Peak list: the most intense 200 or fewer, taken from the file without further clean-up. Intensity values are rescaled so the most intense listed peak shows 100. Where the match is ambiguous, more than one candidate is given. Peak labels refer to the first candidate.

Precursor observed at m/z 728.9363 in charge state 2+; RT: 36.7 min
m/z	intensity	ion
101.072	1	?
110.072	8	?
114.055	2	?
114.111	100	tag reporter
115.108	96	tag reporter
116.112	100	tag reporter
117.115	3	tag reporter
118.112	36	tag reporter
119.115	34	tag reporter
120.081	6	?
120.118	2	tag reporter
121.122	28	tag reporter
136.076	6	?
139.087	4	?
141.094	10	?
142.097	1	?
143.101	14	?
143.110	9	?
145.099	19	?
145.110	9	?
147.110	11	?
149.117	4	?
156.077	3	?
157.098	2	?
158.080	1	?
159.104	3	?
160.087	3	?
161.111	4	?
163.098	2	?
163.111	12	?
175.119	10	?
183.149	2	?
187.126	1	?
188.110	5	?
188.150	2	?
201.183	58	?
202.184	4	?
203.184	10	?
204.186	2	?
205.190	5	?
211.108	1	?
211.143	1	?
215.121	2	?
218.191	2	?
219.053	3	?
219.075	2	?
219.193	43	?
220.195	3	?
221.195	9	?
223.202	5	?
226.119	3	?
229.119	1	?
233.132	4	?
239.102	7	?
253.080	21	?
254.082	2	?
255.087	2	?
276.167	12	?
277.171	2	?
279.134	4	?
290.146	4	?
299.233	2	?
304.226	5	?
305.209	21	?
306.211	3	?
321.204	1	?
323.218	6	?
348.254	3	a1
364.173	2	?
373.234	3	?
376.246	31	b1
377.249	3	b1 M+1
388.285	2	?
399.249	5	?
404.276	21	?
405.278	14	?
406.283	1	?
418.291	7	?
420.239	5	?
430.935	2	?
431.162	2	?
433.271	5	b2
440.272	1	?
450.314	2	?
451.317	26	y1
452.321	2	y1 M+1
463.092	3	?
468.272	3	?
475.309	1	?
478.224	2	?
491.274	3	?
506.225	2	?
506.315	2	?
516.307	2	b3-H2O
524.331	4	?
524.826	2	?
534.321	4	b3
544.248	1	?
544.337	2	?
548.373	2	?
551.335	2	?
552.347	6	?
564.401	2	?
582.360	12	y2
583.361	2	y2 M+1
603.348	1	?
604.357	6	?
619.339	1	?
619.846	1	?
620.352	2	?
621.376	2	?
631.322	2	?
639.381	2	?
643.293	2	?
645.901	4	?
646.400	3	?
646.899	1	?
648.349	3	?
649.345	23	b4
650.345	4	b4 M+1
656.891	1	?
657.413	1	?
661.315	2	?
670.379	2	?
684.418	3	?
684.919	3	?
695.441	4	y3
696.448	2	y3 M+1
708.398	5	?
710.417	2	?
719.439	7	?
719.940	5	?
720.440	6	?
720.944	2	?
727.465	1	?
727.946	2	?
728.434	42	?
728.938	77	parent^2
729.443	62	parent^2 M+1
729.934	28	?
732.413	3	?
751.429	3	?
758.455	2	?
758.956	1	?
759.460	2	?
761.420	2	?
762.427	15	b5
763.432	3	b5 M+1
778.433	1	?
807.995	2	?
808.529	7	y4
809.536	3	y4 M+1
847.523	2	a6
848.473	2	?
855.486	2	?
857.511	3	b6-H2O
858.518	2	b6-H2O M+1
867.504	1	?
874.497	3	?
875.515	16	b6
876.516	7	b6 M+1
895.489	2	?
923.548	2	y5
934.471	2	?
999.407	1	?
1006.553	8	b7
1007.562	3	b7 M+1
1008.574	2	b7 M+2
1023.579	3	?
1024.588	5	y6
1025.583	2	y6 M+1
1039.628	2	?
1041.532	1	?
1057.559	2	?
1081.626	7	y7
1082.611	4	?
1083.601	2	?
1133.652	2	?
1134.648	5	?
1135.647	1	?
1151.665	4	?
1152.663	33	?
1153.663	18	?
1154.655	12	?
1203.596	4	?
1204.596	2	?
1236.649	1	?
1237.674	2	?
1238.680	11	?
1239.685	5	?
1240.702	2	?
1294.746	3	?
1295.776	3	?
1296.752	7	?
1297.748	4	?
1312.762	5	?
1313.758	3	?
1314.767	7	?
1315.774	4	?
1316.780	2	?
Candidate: [iTRAQ8plex]-AGTDLLMK[iTRAQ8plex] [99%]
Mods: an iTRAQ 8-plex tag on the N-terminus and an iTRAQ 8-plex tag on K8
Elemental formula: C50[13C]14H113N15[15N]2O18S
Intensity explained: 47%
Bond coverage: 7 of 7
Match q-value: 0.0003
Taxon: Penaeus vannamei
Precursor neutral mass: 1455.858 Da

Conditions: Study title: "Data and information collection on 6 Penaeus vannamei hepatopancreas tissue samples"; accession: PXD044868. The analysed material came from Penaeus vannamei. Sample details: material: hepatopancreas; treatment: white spot syndrome virus infection; time: 12 h post infection. The peptides result from digestion with trypsin. MS used: Q Exactive HF.